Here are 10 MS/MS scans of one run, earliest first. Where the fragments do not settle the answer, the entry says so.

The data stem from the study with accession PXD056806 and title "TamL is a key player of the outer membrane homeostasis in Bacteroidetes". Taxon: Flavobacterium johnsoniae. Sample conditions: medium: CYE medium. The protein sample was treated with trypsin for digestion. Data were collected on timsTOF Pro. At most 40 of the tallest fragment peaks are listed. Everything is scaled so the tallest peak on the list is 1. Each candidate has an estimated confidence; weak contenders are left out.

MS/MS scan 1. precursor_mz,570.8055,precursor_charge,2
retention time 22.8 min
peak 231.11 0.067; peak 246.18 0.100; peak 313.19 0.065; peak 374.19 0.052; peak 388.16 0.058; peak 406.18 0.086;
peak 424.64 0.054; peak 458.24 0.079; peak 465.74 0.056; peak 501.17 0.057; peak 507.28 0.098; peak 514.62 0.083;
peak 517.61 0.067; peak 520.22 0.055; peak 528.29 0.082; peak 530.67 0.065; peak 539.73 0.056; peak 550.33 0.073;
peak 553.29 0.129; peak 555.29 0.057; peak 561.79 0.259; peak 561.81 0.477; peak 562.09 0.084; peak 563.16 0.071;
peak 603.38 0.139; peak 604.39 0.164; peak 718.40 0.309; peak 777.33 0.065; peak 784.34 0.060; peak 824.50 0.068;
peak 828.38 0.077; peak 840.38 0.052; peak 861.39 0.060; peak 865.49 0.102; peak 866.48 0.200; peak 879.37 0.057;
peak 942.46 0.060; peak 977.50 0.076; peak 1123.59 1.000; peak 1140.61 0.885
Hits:
* QFFDKQTVK [confident, 99%]
Chemical formula: C53H81N13O15
Peak assignments: y2 246.18, y5 603.38, y6 718.40, y7 865.49, b3-NH3 406.18, b4-H2O 520.22, precursor-H2O++ 561.81, precursor 1140.61

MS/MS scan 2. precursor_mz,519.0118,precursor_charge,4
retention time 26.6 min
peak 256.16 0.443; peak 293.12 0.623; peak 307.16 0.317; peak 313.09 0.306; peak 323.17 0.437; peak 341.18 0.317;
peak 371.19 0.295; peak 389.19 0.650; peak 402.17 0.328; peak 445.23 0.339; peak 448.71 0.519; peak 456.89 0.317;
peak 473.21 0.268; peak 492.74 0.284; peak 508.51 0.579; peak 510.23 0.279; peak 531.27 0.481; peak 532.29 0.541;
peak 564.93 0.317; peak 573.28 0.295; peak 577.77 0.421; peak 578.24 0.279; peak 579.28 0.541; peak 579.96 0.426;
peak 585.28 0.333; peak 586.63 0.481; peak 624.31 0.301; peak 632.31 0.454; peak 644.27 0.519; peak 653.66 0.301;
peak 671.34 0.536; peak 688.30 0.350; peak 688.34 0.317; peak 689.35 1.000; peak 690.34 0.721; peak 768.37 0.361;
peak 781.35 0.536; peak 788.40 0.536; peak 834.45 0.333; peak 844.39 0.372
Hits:
* NAMKESHPDKFVGDEAGLK [fairly confident, 90%]
Chemical formula: C89H141N25O30S; Source protein: DnaJ domain-containing protein (SAMN05444388_10799, A0A1M6YBL3)
Peak assignments: y6 632.31, y7 689.35, y8 788.40, y10++ 532.29, y18+++ 653.66, b4 445.23, y7-H2O 671.34, b6-NH3 644.27, int. PDK 341.18, int. EAGL 371.19, int. MKE 389.19

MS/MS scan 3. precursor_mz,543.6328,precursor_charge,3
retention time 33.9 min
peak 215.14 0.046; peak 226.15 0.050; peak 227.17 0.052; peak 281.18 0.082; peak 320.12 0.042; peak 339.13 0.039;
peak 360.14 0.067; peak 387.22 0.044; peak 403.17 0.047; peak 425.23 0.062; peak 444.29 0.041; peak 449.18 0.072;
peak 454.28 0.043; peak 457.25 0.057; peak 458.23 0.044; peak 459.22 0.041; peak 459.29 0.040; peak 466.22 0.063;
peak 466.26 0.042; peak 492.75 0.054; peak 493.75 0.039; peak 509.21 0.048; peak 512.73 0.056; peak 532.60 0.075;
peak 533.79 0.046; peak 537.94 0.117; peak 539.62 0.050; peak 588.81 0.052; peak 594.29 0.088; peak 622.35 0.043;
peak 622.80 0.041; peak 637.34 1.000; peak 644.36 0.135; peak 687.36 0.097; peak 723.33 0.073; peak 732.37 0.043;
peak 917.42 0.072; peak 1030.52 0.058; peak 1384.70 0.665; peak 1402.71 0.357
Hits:
* LIEPSSKTEEASLPK [fairly confident, 90%]
Chemical formula: C71H121N17O26
Peak assignments: y6 644.36, y11++ 588.81, y12++ 637.34, y12+++ 425.23, y13 1402.71, y13-H2O 1384.70, int. TEE 360.14

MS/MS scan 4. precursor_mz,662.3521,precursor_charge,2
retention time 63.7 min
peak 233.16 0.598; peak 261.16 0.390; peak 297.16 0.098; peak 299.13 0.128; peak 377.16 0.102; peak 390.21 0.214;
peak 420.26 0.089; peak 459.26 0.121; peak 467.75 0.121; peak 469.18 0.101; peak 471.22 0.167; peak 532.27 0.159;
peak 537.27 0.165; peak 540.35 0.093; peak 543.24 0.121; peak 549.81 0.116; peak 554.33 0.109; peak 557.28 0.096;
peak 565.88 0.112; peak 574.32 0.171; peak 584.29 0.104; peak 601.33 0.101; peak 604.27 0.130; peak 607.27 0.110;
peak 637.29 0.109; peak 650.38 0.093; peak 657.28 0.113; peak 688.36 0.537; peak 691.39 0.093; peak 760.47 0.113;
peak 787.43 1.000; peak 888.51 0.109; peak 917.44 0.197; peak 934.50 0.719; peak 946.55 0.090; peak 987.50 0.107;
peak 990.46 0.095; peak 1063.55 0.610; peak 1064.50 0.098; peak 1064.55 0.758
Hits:
* FLEFVNQEVAK [confident, 99%]
Chemical formula: C62H94N14O18
Peak assignments: y5 574.32, y6 688.36, y7 787.43, y8 934.50, y8++ 467.75, y9 1063.55, y9++ 532.27, b2 261.16, b4 537.27, b8-NH3 990.46, a2 233.16, int. VNQE 471.22, y9 isotope 1064.55

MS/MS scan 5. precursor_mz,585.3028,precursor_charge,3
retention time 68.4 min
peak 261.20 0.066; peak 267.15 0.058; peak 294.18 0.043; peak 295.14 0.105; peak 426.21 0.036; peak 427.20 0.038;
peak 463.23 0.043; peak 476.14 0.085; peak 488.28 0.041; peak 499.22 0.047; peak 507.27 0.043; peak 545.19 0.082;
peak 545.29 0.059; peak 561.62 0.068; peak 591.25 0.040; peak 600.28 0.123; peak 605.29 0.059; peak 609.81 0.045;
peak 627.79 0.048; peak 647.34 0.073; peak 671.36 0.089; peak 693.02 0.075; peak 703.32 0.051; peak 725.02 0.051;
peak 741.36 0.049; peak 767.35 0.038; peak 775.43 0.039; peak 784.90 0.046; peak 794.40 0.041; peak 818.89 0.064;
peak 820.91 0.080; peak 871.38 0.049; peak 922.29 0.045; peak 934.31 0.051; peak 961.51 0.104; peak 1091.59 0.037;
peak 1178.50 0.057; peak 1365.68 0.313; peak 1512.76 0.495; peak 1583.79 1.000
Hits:
* AVAFFEQWKDNSALK [confident, 99%]
Chemical formula: C82H120N20O23; Source protein: WGR domain-containing protein, predicted DNA-binding domain in MolR (SAMN05444388_102266, A0A1M5IV17)
Peak assignments: y6 647.34, y7 775.43, y8 961.51, y9++ 545.29, y10++ 609.81, y11 1365.68, y12 1512.76, y13 1583.79, y14+++ 561.62, b12-H2O++ 703.32, int. FEQW 591.25

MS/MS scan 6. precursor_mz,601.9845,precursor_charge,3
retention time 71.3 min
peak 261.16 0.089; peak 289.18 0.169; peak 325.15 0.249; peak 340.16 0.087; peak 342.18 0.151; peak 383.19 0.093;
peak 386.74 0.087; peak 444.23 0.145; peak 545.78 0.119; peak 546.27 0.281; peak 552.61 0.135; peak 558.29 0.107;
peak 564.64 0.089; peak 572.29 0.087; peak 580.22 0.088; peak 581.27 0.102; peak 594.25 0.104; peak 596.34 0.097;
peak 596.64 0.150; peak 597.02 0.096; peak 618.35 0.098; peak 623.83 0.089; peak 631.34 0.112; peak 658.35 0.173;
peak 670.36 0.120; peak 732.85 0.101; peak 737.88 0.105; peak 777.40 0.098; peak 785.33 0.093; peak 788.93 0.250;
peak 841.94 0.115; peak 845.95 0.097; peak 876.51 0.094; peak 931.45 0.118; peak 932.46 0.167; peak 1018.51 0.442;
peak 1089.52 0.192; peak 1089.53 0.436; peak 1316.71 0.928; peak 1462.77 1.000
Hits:
* NNLFLLASHYNIDAAK [fairly confident, 90%]
Chemical formula: C82H126N22O24
Peak assignments: y3 289.18, y6 631.34, y8 931.45, y9 1018.51, y10 1089.53, y12++ 658.35, y13 1462.77, b3 342.18, b3-NH3 325.15

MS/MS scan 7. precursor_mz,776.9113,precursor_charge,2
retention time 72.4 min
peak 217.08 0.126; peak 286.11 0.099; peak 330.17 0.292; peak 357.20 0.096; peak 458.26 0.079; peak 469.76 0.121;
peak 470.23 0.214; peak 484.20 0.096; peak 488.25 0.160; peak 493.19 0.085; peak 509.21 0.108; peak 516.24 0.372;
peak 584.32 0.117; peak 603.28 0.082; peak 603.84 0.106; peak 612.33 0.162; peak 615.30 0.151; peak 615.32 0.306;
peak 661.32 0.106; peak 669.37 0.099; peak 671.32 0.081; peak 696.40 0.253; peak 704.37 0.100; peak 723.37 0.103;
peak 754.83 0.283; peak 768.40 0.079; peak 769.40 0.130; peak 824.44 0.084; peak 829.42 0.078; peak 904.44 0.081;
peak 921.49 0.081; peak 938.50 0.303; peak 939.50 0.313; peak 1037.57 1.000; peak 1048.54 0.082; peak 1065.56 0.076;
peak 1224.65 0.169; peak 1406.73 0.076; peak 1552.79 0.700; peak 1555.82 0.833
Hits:
* TDLWVNQLLGEHK [confident, 99%]
Chemical formula: C70H109N19O21; Source protein: TonB-dependent receptor (Fjoh_0545, A5FMJ2)
Peak assignments: y4 470.23, y6 696.40, y8 938.50, y8++ 469.76, y9 1037.57, y10++ 612.33, b2 217.08, b3 330.17, b4 516.24, b5 615.32, b12 1406.73, y8-NH3 921.49, b9-H2O 1065.56, precursor-NH3++ 768.40, y8 isotope 939.50

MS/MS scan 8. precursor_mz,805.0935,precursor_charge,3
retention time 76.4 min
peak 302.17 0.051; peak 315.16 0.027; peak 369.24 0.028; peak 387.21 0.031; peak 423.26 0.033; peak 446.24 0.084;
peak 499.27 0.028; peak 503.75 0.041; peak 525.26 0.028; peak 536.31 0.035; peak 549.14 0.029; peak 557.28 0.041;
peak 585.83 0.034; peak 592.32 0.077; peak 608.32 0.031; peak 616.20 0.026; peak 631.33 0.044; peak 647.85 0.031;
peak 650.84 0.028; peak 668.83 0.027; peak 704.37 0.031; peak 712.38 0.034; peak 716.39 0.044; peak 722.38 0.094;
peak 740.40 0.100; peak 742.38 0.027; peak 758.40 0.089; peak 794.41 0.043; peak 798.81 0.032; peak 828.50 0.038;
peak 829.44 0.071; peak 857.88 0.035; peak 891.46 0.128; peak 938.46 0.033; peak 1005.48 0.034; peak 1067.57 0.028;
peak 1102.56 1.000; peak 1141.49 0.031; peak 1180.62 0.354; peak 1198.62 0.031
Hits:
* TISINASAPEITLPNPAGGFTVDK [fairly confident, 90%]
Chemical formula: C107H173N27O36; Source protein: PKD domain containing protein (Fjoh_1873, A5FIR6)
Peak assignments: y8 794.41, y9 891.46, y9++ 446.24, y11 1102.56, y12++ 608.32, b3 302.17, b8 758.40, b12 1198.62, b8-H2O 740.40, b12-H2O 1180.62

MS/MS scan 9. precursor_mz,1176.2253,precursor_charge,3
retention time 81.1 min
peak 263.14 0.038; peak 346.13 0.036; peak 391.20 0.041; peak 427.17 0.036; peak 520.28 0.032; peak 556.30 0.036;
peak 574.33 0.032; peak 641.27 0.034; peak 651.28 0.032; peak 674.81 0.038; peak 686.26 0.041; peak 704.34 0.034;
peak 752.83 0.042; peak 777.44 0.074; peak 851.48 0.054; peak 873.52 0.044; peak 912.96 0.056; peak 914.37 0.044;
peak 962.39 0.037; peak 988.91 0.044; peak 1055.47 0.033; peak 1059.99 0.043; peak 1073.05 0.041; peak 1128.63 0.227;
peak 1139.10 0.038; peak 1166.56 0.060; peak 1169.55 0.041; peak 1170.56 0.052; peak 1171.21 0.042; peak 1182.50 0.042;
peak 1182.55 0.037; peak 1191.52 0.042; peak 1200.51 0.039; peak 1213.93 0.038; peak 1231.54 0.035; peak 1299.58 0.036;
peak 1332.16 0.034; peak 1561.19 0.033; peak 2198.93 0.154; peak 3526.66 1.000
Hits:
* ETDDFEKPFEFYYDFPGASLPTGSVLNEAIK [tentative, 60%]
Peak assignments: y5 574.33, y8 873.52, y11 1128.63, y16++ 777.44, b3 346.13, b8 962.39, b18 2198.93, y5-H2O 556.30, b17-H2O++ 1055.47, b20-NH3++ 1191.52, precursor-NH3+++ 1170.56

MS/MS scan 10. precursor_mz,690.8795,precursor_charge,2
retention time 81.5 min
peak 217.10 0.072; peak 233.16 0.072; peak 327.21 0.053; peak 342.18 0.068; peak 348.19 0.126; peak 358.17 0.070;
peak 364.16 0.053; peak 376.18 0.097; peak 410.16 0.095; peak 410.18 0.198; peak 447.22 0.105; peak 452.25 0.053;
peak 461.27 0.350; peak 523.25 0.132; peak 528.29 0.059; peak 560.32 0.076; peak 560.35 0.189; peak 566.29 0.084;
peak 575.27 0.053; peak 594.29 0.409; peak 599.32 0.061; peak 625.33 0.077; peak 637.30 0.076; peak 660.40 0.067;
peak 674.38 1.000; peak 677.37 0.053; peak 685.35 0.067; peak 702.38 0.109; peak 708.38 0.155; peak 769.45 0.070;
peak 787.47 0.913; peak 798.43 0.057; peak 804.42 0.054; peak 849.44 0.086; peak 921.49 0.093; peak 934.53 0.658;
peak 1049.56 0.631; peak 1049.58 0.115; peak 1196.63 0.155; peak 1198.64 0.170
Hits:
* ALFDFINVLNSK [confident, 99%]
Chemical formula: C65H101N15O18
Peak assignments: y3 348.19, y4 461.27, y5 560.35, y6 674.38, y7 787.47, y8 934.53, y9 1049.56, y10 1196.63, b4 447.22, b5 594.29, y7-H2O 769.45, int. INV 327.21, int. LFD 376.18, int. LFDF 523.25